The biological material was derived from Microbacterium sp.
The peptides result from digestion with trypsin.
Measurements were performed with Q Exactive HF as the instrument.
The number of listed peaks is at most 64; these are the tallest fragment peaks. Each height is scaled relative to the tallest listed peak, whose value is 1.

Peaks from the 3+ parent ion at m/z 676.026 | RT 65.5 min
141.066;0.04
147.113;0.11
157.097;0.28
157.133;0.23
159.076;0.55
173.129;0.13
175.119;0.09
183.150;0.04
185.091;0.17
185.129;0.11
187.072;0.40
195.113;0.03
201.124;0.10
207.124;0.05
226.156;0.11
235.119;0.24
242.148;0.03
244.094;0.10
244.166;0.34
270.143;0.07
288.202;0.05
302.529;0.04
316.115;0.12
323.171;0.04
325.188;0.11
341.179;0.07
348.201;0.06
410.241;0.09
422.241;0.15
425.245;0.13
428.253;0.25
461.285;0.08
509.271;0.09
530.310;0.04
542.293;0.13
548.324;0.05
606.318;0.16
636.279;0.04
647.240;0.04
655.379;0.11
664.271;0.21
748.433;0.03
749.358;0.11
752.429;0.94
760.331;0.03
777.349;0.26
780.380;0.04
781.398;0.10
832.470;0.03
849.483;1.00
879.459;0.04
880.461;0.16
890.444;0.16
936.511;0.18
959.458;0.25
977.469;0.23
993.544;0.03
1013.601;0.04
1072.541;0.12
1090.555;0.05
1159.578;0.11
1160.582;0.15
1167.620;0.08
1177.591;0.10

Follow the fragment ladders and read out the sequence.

Precursor m/z 676.026 at 3+ works out to 2025.056 Da neutral mass.

With water plus a proton (19.018) as the starting point, the y ladder from the C-terminus reads:
y1 147.113: +128.095 = K
y2 244.166: +97.053 = P
y4 428.253: +184.087 = a gap that fits P + S (order open)
y5 542.293: +114.040 = N
y6 655.379: +113.086 = L/I
y7 752.429: +97.050 = P
y8 849.483: +97.054 = P
y9 936.511: +87.028 = S
What is left from the last y ion to MH+: 1089.55 = unidentified residues

The b series goes from the N-terminus, and its starting value is a proton (1.007):
b? 187.072: +186.065 = a gap that fits W, or A + D, or E + G (order open)
b? 316.115: +129.043 = E
b? 664.271: +348.156 = unidentified residues
b? 777.349: +113.078 = L/I
b? 890.444: +113.095 = L/I
b? 977.469: +87.025 = S
b? 1090.555: +113.086 = L/I
b? 1177.591: +87.036 = S

Reading, N- to C-terminus: [186.065 Da]E[348.156 Da]LLSLSPPLN[184.087 Da]PK (unresolved stretches are given as masses). Leu and Ile weigh the same, so both are written L.

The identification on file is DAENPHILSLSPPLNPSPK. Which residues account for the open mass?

- DA: calculated 186.064, observed 186.065
- NPH: calculated 348.155, observed 348.156
- PS: calculated 184.085, observed 184.087
Total: 2025.053 Da calculated, 2025.056 Da from the precursor.

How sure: very strong, 99%
Peak annotations: y(1) (147.11), y(3)-18^2 (157.10), a(2) (159.08), int LS-28 (173.13), int SP (185.09), b(2) (187.07), int PP (195.11), int LS (201.12), int PH-28 (207.12), y(2)-18 (226.16), int PH (235.12), int EN (244.09), y(2) (244.17), b(3) (316.12), int PLN (325.19), int PHI (348.20), y(4)-18 (410.24), int PPLN (422.24), y(8)^2 (425.25), y(4) (428.25), int PHIL (461.29), int PLNPS (509.27), y(5) (542.29), a(6) (636.28), b(6)-17 (647.24), y(6) (655.38), b(6) (664.27), a(7) (749.36), y(7) (752.43), b(7)-17 (760.33), b(7) (777.35), y(8) (849.48), b(8) (890.44), y(9) (936.51), b(9)-18 (959.46), b(9) (977.47), b(10)-18 (1072.54), b(10) (1090.56), b(11)-18 (1159.58), b(11)-18+i (1160.58), b(11) (1177.59)